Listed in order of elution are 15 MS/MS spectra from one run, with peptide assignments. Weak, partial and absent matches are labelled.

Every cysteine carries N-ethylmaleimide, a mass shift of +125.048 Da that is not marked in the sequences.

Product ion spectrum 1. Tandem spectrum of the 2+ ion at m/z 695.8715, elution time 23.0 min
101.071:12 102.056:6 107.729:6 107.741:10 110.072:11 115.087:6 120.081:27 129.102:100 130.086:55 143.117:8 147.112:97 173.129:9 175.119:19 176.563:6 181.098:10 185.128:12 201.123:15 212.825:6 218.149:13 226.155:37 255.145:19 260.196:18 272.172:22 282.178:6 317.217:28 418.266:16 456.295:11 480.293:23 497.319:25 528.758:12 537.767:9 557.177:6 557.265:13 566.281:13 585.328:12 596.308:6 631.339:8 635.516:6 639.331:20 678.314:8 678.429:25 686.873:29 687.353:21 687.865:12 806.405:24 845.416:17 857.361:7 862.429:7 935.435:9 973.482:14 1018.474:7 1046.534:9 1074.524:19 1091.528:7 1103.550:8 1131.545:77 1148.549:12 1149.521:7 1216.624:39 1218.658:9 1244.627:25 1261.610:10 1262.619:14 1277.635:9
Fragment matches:
101.071: Q immonium
102.056: E immonium
129.102: y1-H2O
130.086: y1-NH3
147.112: y1
173.129: a2
201.123: b2
260.196: y2
282.178: b3-H2O
317.217: y3
418.266: y4
456.295: b4
528.758: b9-H2O++
537.767: b9++
557.265: b10-H2O++
566.281: b10++
585.328: b5
639.331: y11++
686.873: p-H2O++
687.353: p-NH3++
806.405: y7
845.416: b7
935.435: y8
973.482: b8
1046.534: a9
1074.524: b9
1103.550: a10
1131.545: b10
1244.627: b11
1277.635: y11
Sequence: ISVREPM(diox)QTGIK - good, 85%
Calculated mass: 1389.7286 Da

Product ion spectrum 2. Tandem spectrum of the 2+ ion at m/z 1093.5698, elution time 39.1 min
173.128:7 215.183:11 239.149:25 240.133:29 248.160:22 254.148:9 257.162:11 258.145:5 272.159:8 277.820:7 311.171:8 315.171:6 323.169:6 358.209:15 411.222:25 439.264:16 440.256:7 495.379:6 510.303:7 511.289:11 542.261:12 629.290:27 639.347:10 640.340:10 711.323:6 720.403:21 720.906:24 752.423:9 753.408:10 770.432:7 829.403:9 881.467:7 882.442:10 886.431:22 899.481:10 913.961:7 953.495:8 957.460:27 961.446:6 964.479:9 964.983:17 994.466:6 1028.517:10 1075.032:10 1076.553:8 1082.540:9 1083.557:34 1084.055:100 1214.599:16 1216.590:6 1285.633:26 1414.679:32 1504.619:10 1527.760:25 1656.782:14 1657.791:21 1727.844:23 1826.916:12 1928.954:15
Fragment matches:
239.149: b2-H2O
240.133: b2-NH3
248.160: y2
254.148: internal-TVA-H2O
257.162: b2
258.145: internal-EK
272.159: internal-TVA
358.209: b3
411.222: y3
439.264: b4-H2O
440.256: b4-NH3
510.303: b5-H2O
511.289: b5-NH3
542.261: y4
629.290: y5
639.347: b6-H2O
640.340: b6-NH3
711.323: y6-NH3
752.423: b7-H2O
753.408: b7-NH3
770.432: b7
829.403: y7
881.467: b8-H2O
882.442: b8-NH3
886.431: y8
899.481: b8
913.961: y17++
953.495: b9-NH3
957.460: y9
964.479: y18++
964.983: y18++ M+1
1028.517: y19++
1082.540: b10-NH3
1083.557: p-H2O++
1084.055: p-NH3++
1214.599: y11
1285.633: y12
1414.679: y13
1527.760: y14
1656.782: y15
1657.791: y15 M+1
1727.844: y16
1826.916: y17
Sequence: QKTVAELEAEKAGTVSMYTK picked at isotope +2 - firm, 99%
Calculated mass: 2183.1144 Da | Protein: proton-translocating NAD(P)(+) transhydrogenase (Nnt, A0A8I6A0P0) | Residues: 507-526

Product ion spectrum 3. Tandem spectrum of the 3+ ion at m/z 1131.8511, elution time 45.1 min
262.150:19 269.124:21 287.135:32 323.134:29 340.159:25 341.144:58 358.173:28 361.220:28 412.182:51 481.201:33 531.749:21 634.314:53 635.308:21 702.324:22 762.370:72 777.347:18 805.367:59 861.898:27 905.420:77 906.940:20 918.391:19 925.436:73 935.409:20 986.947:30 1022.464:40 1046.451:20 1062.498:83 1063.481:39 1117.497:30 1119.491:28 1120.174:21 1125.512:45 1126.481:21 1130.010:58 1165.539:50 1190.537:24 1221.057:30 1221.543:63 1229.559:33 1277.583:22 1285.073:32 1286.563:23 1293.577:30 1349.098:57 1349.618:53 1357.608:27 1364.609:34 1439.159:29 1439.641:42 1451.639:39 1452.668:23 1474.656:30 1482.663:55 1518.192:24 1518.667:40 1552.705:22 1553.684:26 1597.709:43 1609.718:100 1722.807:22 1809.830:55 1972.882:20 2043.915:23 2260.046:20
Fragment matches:
262.150: y2
269.124: b3-H2O
287.135: b3
340.159: b4-H2O
341.144: b4-NH3
358.173: b4
361.220: y3
412.182: b5-NH3
531.749: y9++
634.314: y6
702.324: b14-NH3++
762.370: y7
805.367: y15++
861.898: y16++
905.420: y17++
918.391: b9-NH3
925.436: y8
935.409: b9
986.947: y18++
1022.464: y19++
1046.451: b10-NH3
1062.498: y9
1063.481: b10
1117.497: b11-NH3
1125.512: p-H2O+++
1130.010: y21++
1165.539: y22++
1190.537: y10
1221.057: y23-NH3++
1221.543: b12
1229.559: y23++
1277.583: y11
1285.073: y24-NH3++
1349.098: y25-NH3++
1349.618: b13
1357.608: y25++
1364.609: y12
1439.159: y26++
1451.639: y13
1482.663: y27++
1518.192: y28++
1552.705: y14
1609.718: y15
1722.807: y16
1809.830: y17
1972.882: y18
2043.915: y19
Sequence: QASAASYQQQASKAYSLGTSSSQHYQGSEVSR picked at isotope +1 - good, 85%
Calculated mass: 3391.5665 Da | Protein: Myomesin-1 (Myom1, A0A8I6GBP8) | Residues: 63-94

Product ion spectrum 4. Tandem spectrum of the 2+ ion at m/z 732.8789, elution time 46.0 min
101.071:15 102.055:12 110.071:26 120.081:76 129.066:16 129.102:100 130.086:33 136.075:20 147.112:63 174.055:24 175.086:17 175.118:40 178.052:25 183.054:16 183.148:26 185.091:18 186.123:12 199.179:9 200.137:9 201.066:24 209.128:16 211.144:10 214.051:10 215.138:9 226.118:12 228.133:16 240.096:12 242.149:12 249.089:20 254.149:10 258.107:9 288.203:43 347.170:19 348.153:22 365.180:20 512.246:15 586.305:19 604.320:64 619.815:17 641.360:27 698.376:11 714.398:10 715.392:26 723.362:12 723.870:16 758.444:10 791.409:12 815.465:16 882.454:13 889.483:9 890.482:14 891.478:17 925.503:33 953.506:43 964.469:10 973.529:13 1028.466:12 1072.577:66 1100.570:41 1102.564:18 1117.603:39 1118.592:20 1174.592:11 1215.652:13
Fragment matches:
102.055: E immonium
120.081: F immonium
129.102: y1-H2O
130.086: y1-NH3
147.112: y1
199.179: a2
347.170: y2-H2O
348.153: y2-NH3
365.180: y2
512.246: y3
641.360: b5
698.376: b6
723.870: p-H2O++
882.454: b8
925.503: a9
953.506: b9
1072.577: a10
1100.570: b10
Sequence: ILREEGPSAFW(diox)K - good, 90%
Calculated mass: 1463.7409 Da | Protein: Electrogenic aspartate/glutamate antiporter SLC25A12, mitochondrial (Slc25a12, F1LX07) | Residues: 566-577

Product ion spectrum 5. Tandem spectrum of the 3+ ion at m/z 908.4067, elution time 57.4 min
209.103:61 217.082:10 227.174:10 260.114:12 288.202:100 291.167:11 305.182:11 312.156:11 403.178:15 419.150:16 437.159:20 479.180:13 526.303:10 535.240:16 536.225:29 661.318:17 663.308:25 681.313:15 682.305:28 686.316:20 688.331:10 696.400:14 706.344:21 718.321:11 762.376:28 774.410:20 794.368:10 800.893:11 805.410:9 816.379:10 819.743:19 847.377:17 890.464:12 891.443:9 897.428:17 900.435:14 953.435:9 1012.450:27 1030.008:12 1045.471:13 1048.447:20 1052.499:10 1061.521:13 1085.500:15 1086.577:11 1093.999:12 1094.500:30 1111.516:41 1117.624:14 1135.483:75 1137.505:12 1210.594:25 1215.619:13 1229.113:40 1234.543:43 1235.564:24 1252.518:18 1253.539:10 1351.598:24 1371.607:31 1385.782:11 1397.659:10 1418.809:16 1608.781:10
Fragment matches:
209.103: b2
288.202: y2
312.156: internal-PVD
419.150: b3-H2O
437.159: b3
536.225: b4
661.318: y5
686.316: y12++
794.368: b13++
847.377: b7
1045.471: y18++
1048.447: y9
1085.500: y19-NH3++
1093.999: y19++
1094.500: y19++ M+1
1135.483: y10
1234.543: y11
1252.518: b10
1351.598: b11
1371.607: y12
Sequence: HACVPVDFEEVHVSSNADEEDIR picked at isotope +1 - firm, 99%
Calculated mass: 2721.1977 Da | Protein: Isocitrate dehydrogenase [NAD] subunit gamma 1, mitochondrial (Idh3g, P41565) | Residues: 79-101

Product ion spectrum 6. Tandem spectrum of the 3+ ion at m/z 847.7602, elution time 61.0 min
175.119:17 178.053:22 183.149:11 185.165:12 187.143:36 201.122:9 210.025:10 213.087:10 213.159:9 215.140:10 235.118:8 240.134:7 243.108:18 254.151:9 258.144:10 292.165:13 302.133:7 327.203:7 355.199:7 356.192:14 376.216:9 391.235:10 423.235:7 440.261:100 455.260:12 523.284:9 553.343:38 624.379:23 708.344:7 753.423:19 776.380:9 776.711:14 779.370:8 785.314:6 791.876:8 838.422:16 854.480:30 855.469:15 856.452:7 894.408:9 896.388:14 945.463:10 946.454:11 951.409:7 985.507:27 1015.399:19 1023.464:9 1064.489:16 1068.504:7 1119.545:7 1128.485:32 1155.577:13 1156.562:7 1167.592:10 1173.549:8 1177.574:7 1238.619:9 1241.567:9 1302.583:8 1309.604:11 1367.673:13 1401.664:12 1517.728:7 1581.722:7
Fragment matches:
175.119: y1
201.122: a2
302.133: internal-TEA
355.199: b6-H2O++
423.235: y4-NH3
440.261: y4
553.343: y5
624.379: y6
753.423: y7
838.422: b7-H2O
854.480: y8
856.452: b7
894.408: b16++
985.507: y9
1068.504: b9-H2O
1156.562: y21++
1173.549: b10
1367.673: y13
Sequence: EVKQLEEETSPDGIMTEALPPAR picked at isotope +1 - good, 90%
Calculated mass: 2539.2476 Da | Protein: NADH dehydrogenase [ubiquinone] 1 beta subcomplex subunit 9 (Ndufb9, B5DER0) | Residues: 136-158

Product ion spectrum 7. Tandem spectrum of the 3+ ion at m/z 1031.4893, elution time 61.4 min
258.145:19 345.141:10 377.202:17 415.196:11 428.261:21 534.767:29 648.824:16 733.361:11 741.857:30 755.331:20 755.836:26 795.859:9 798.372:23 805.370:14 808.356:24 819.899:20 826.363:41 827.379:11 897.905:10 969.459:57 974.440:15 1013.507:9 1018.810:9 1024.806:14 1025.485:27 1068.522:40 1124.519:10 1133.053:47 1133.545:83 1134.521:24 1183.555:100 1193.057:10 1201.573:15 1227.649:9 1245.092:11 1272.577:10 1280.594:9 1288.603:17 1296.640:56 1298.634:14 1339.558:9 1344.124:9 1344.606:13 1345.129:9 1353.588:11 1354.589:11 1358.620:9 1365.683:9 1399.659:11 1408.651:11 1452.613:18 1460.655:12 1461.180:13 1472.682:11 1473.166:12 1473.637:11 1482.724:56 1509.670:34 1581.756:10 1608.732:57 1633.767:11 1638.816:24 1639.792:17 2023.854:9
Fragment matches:
258.145: b3
345.141: internal-SEQ
377.202: y3
415.196: internal-WID
534.767: y9++
648.824: y11++
733.361: y12-NH3++
741.857: y12++
755.331: b14++
755.836: b14++ M+1
795.859: b15-H2O++
798.372: a8
808.356: b8-H2O
819.899: y14++
826.363: b8
897.905: b16++
969.459: y8
1024.806: p-H2O+++
1025.485: y17-NH3++
1068.522: y9
1124.519: b21-H2O++
1133.053: y19++
1133.545: b21++
1183.555: y10
1193.057: y20-NH3++
1201.573: y20++
1245.092: y21++
1288.603: y22++
1296.640: y11
1344.124: y23-NH3++
1353.588: b12
1354.589: b12 M+1
1399.659: b25-NH3++
1408.651: y24-NH3++
1460.655: y25++
1472.682: b26++
1482.724: y12
1509.670: b14
1608.732: b15
1638.816: y14
Sequence: VASEQSSHPTCTVGVWIDVGSRYETEK picked at isotope +2 - firm, 99%
Calculated mass: 3089.4400 Da | Protein: Cytochrome b-c1 complex subunit 1, mitochondrial (Uqcrc1, Q68FY0) | Residues: 59-85

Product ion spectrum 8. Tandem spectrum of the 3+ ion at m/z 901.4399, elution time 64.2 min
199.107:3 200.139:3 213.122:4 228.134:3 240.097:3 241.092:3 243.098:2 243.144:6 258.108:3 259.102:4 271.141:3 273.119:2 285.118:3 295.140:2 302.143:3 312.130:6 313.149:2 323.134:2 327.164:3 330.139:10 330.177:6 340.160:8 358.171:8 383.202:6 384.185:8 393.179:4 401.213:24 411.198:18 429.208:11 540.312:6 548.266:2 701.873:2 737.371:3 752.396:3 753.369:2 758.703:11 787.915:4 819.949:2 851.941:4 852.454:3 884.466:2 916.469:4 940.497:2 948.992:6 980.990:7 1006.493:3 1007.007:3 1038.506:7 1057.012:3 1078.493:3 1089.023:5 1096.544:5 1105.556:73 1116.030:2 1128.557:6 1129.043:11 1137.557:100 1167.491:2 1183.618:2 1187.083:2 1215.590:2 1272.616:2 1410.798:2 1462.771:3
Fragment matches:
199.107: internal-PT
240.097: internal-EQ-H2O
258.108: internal-EQ
259.102: internal-SGGG
271.141: internal-AAQ
273.119: b4
302.143: a5
312.130: b5-H2O
330.139: b5
358.171: internal-QATG
401.213: y7-NH3++
411.198: b6-H2O
429.208: b6
701.873: y12++
752.396: y13++
787.915: y14++
819.949: y15-CH4SO++
851.941: y15++
884.466: y16-CH4SO++
916.469: y16++
948.992: y17-CH4SO++
980.990: y17++
1038.506: y18++
1089.023: y19++
1105.556: y20-CH4SO++
1128.557: y20-H2O++
1129.043: y20-NH3++
1137.557: y20++
1187.083: y21++
1215.590: y22++
1272.616: y24++
Sequence: ASGGGVPTDEEQATGLEREIM(ox)IAAQR - good, 90%
Calculated mass: 2701.2977 Da | Protein: Cytochrome c oxidase subunit 5B, mitochondrial (Cox5b, P12075) | Residues: 32-57

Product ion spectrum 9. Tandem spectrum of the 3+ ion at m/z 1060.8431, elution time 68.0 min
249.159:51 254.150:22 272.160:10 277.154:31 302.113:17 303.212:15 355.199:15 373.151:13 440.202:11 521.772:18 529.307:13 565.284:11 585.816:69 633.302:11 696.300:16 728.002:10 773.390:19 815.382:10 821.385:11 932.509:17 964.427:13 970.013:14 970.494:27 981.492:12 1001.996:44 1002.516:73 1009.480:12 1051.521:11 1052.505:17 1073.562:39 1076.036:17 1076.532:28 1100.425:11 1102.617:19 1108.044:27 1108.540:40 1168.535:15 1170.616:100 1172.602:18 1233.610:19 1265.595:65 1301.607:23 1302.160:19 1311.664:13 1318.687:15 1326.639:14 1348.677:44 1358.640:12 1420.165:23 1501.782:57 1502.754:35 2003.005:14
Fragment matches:
249.159: a2
277.154: b2
302.113: internal-WD
303.212: y2
373.151: internal-WDA
529.307: y4
585.816: y10++
964.427: b8
1001.996: y17++
1073.562: y9
1076.036: y19-CH4SO++
1076.532: y19-CH4SO++ M+1
1108.044: y19++
1108.540: y19++ M+1
1170.616: y10
1233.610: y22-CH4SO++
1265.595: y22++
1326.639: y24-CH4SO++
1358.640: y24++
1501.782: y13
2003.005: y17
Sequence: YLWDASVEPDPEKM(ox)PSFPPNYGLPERK picked at isotope +2 - good, 90%
Calculated mass: 3177.5117 Da | Protein: NADH dehydrogenase [ubiquinone] 1 beta subcomplex subunit 7 (Ndufb7, D3ZLT1) | Residues: 9-35

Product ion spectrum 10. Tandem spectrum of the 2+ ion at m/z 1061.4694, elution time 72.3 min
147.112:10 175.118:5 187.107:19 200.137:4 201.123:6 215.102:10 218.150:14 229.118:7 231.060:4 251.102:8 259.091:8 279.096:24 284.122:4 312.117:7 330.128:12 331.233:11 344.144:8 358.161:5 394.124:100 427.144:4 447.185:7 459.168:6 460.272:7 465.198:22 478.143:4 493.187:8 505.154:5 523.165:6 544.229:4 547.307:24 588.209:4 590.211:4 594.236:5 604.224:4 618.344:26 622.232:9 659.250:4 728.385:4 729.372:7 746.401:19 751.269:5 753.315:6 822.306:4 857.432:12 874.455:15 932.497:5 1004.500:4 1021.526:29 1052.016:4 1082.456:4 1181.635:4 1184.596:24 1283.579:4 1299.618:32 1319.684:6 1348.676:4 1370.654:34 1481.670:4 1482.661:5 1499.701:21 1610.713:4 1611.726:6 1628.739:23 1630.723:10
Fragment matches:
147.112: y1
187.107: internal-DV-CO
200.137: y2-H2O
201.123: y2-NH3
215.102: internal-DV
218.150: y2
229.118: internal-VE
231.060: internal-DD
251.102: a2
259.091: internal-EE
279.096: b2
330.128: internal-DDV
331.233: y3
344.144: internal-DVE
358.161: internal-VEE
394.124: b3
459.168: internal-DDVE
460.272: y4
465.198: a4
493.187: b4
547.307: y5
594.236: a5
604.224: b5-H2O
618.344: y6
622.232: b5
728.385: y7-H2O
729.372: y7-NH3
746.401: y7
751.269: b6
822.306: b7
857.432: y8-NH3
874.455: y8
1004.500: y9-NH3
1021.526: y9
1184.596: y10
1299.618: y11
1370.654: y12
1481.670: y13-H2O
1482.661: y13-NH3
1499.701: y13
1610.713: y14-H2O
1611.726: y14-NH3
1628.739: y14
Sequence: YDDVEEAN(deam)YFQQASELAK picked at isotope +1 - good, 90%
Calculated mass: 2119.9222 Da | Protein: NADH-ubiquinone oxidoreductase 75 kDa subunit, mitochondrial (Ndufs1, Q66HF1) | Residues: 656-673

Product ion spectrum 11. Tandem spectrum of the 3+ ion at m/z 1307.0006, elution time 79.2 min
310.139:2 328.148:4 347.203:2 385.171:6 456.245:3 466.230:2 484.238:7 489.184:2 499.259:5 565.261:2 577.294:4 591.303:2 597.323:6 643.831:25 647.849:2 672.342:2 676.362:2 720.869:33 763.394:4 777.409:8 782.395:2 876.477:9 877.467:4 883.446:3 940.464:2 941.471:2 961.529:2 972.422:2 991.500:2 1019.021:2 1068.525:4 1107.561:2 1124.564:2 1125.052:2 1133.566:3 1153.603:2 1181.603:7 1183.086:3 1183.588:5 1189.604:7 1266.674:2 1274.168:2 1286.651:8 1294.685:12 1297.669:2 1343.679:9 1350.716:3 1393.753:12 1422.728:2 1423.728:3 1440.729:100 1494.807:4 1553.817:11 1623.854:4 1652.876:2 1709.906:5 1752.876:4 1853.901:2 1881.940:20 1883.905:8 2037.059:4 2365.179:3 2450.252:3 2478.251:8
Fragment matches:
310.139: internal-EPT-H2O
328.148: internal-EPT
347.203: y3
385.171: internal-PTEG
484.238: internal-PTEGV
489.184: internal-TEEE
499.259: b5
565.261: internal-PGPPTD
577.294: y5
591.303: b11++
597.323: internal-PTEGVI
643.831: y12++
647.849: b12++
672.342: y13++
676.362: y6
720.869: y14++
763.394: y7
777.409: y15++
782.395: b7
876.477: y8
883.446: b8
940.464: b9
941.471: b17++
991.500: y9
1019.021: y20++
1068.525: b10
1125.052: b21-NH3++
1133.566: b21++
1153.603: a11
1181.603: b11
1183.086: b22++
1183.588: b22++ M+1
1189.604: y11
1286.651: y12
1294.685: b12
1343.679: y13
1393.753: b13
1422.728: y14-H2O
1423.728: y14-H2O M+1
1440.729: y14
1494.807: b14
1553.817: y15
1623.854: b15
1652.876: y16
1709.906: y17
1752.876: b16
1881.940: b17
2037.059: y20
2365.179: b22
2450.252: a23
2478.251: b23
Sequence: SRPSAPWTGQIIVTEEEPTEGVIPGPPTDLSVTEATR picked at isotope +1 - firm, 99%
Calculated mass: 3916.9694 Da | Protein: Myomesin-1 (Myom1, A0A8I6GBP8) | Residues: 618-654

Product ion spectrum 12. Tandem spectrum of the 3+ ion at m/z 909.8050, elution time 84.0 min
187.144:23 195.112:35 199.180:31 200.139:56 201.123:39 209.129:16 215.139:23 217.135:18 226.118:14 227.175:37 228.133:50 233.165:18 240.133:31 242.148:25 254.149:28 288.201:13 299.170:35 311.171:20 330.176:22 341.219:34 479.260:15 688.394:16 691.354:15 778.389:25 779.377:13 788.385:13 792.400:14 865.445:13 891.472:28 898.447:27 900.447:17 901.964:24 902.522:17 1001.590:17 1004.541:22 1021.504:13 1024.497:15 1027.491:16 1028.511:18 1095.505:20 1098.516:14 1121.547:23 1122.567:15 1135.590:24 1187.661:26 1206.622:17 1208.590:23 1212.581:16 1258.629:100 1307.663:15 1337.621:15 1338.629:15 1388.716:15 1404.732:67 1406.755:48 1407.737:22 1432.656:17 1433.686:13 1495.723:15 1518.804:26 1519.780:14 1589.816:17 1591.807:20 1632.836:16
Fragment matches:
201.123: b2
330.176: b3-H2O
1258.629: y10
1589.816: y13-H2O
Sequence: LSFVGELGWELHVPQASCLPVYR picked at isotope +2 - tentative, 50%; alternatively LQESTQTVQSLHGSTRALGNSNRDK - speculative, 10%

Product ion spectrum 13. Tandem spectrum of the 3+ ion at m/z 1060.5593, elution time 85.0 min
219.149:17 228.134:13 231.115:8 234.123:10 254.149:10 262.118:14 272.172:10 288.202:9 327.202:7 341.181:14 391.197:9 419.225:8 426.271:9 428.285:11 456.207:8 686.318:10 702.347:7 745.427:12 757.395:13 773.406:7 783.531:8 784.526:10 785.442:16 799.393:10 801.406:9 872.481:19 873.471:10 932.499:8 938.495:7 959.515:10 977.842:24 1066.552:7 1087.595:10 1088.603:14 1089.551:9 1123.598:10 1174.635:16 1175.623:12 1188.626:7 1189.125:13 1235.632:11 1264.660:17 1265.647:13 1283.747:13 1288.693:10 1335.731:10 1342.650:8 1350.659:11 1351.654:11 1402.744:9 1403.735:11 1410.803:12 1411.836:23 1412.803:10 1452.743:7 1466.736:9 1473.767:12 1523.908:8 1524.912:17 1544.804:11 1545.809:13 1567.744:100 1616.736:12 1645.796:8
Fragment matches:
219.149: a2
327.202: internal-ALAA
341.181: internal-PDK
419.225: y4
456.207: internal-PDKD
702.347: b6
785.442: y8
801.406: b7
872.481: y9
938.495: y19++
977.842: y29+++
1087.595: y11
1088.603: y11 M+1
1089.551: b21++
1123.598: y23++
1174.635: y12
1189.125: y24++
1402.744: y14
1403.735: y14 M+1
1473.767: y15
1544.804: y16
1545.809: y16 M+1
Sequence: VFPDKDVMLN(deam)AAFALAADISSKSPVAVQGSK picked at isotope +2 - tentative, 45%; alternatively VFPDKDVMLNAAFALAADISSKSPVAVQGSK picked at isotope +3 - tentative, 45%
Protein: Delta(3,5)-Delta(2,4)-dienoyl-CoA isomerase, mitochondrial (Ech1, Q62651) | Residues: 245-275

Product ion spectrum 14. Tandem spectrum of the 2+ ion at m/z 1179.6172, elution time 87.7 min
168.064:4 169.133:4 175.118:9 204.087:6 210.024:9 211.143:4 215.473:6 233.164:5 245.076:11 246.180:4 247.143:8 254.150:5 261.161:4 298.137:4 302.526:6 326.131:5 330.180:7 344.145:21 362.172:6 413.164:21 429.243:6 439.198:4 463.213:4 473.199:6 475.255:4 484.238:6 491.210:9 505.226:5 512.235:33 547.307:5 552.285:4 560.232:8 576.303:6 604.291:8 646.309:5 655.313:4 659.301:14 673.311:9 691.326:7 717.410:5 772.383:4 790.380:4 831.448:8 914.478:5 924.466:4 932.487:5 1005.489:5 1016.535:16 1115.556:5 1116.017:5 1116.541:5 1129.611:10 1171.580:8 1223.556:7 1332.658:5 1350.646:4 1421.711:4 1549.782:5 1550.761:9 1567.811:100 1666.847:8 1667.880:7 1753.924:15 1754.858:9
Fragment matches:
233.164: internal-FL-CO
245.076: b2
246.180: y2
247.143: internal-VF
261.161: internal-FL
326.131: b3-H2O
344.145: b3
362.172: internal-DVF
439.198: internal-PCI
463.213: a4
473.199: b4-H2O
475.255: internal-DVFL
491.210: b4
547.307: y5
552.285: internal-PCIL
576.303: a5
604.291: b5
673.311: b6-H2O
691.326: b6
717.410: y7
772.383: b7-H2O
790.380: b7
831.448: y8
1016.535: y10
1129.611: y11
1549.782: y14-H2O
1550.761: y14-NH3
1567.811: y14
1666.847: y15
1753.924: y16
Sequence: EDVFLSVPCILGQNGISDVVK picked at isotope +1 - firm, 99%
Calculated mass: 2356.1984 Da

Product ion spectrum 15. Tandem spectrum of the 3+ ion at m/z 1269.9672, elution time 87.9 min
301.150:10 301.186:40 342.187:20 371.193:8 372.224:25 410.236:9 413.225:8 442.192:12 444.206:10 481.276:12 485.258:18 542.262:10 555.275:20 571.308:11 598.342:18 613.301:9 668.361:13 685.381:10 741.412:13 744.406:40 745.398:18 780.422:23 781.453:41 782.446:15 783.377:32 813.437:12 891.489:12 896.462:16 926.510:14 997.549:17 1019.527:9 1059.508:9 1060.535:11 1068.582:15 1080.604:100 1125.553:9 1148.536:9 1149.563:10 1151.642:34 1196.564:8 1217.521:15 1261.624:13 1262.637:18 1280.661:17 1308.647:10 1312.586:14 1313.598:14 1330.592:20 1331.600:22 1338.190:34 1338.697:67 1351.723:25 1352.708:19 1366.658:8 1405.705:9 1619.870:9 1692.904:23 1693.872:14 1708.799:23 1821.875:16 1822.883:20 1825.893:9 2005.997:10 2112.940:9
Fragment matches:
301.186: y3
342.187: internal-PML
371.193: internal-APTT
372.224: y4
410.236: internal-PLAQ
442.192: internal-PDTQ
481.276: internal-PLAQA
542.262: internal-PMLAE
555.275: internal-PDTQL
613.301: internal-PMLAEA
668.361: internal-PDTQLL
781.453: y8
1080.604: y11
1151.642: y12
1217.521: b11
1280.661: y13
1312.586: b12-H2O
1313.598: b12-H2O M+1
1330.592: b12
1331.600: b12 M+1
1351.723: y14
1692.904: y17
2112.940: b19
Sequence: FCSGDLGPESVLPDTQLLDPMLAEAPTTPLAQAPGK picked at isotope +3 - good, 90%
Calculated mass: 3803.8638 Da | Protein: Long-chain fatty acid transport protein 1 (Slc27a1, P97849) | Residues: 203-238

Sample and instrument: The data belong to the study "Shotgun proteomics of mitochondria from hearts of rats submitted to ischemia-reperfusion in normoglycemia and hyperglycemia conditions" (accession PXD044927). Source species: Rattus norvegicus. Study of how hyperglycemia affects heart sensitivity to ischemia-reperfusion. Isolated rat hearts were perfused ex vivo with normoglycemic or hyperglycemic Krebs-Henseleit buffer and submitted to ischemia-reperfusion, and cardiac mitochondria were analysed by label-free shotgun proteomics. Conditions of this sample: material: cardiac mitochondria; treatment: ex vivo ischemia-reperfusion; medium: hyperglycemic Krebs-Henseleit buffer. The peptides result from digestion with trypsin. Mass spectrometer used: Q Exactive HF.